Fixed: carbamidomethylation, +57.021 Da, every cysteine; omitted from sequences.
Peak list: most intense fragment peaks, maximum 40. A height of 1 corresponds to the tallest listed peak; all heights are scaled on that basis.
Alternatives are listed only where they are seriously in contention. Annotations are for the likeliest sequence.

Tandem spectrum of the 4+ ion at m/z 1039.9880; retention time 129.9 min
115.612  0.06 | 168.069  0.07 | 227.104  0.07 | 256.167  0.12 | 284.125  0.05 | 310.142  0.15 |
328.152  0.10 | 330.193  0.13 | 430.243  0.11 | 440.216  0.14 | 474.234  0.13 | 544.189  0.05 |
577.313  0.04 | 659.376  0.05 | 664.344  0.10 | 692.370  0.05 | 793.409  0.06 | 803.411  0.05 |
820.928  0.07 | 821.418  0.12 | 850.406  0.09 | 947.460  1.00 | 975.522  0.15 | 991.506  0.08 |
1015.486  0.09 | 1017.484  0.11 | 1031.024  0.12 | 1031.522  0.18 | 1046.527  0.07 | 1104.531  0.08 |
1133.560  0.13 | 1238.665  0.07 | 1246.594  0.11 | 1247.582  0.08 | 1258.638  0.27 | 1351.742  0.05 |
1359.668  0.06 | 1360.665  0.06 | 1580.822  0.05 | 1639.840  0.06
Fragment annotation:
internal PE 227.104
b3 256.167
internal PGE 284.125
internal PDP 310.142
internal PET 328.152
y4 430.243
y9^2+ 474.234
internal PDTDD 544.189
y5 577.313
y6 664.344
y8 850.406
y9 947.460
y10 1046.527
y11 1133.560
b12 1238.665
b13 1351.742
Call: GVVINPVLETSEIPETMPDPDTDDEGCLSVPGESFPTGR (90%)
Monoisotopic mass: 4155.9140 Da | Error: +2.1 ppm | Intensity explained: 50% | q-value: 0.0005 | Protein's organism: Mycobacterium tuberculosis | Precursor neutral mass: 4155.923 Da | Residues the ladder does not order: G1-V3, I4-E12, P14-L28, G32-E33, P36-R39

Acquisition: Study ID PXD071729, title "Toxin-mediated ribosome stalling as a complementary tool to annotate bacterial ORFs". The specimen is from Mycobacterium tuberculosis H37Rv. The sample was digested using trypsin. Mass spectrometer used: Orbitrap Eclipse.